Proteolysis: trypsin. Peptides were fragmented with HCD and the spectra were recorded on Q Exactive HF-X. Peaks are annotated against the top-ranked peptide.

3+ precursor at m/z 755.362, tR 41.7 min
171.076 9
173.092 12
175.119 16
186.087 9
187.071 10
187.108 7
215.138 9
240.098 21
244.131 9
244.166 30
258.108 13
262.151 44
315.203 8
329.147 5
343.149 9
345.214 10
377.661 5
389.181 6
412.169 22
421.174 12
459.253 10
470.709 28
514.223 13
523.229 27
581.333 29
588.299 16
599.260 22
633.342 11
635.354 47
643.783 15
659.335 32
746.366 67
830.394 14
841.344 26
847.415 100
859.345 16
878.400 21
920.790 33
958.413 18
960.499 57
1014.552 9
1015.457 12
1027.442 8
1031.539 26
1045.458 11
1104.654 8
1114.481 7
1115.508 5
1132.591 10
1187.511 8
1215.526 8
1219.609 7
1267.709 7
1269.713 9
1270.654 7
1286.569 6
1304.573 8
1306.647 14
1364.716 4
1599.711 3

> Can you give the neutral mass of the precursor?
2263.064 Da, obtained as 3 × (m/z − 1.00728).

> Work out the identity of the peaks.
173.09  int TA
186.09  b2
187.07  int GE
187.11  int SV
215.14  int LT
240.10  b3-NH3
244.17  y2
258.11  int AGE
345.21  y3
459.25  y4
588.30  y5
659.34  y6
746.37  y7
830.39  y8-NH3
841.34  b10-H2O
847.42  y8
859.35  b10
958.41  b11
960.50  y9
1027.44  b12-H2O
1031.54  y10
1045.46  b12
1114.48  b13-H2O
1132.59  y11
1215.53  b14-H2O
1219.61  y12
1286.57  b15-H2O
1304.57  b15
1306.65  y13

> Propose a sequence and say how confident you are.
QGAGEGGQSSVSSTALTSAENTPK (very high)

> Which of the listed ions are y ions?
y2, y3, y4, y5, y6, y7, y8, y9, y10, y11, y12 and y13.

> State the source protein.
Zinc finger protein 646 (Zfp646, Q6NV66), residues 420 to 443.

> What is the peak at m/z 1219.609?
m/z: 1219.609 | Ion: y12 | Description: the last 12 residues (STALTSAENTPK), charge 1+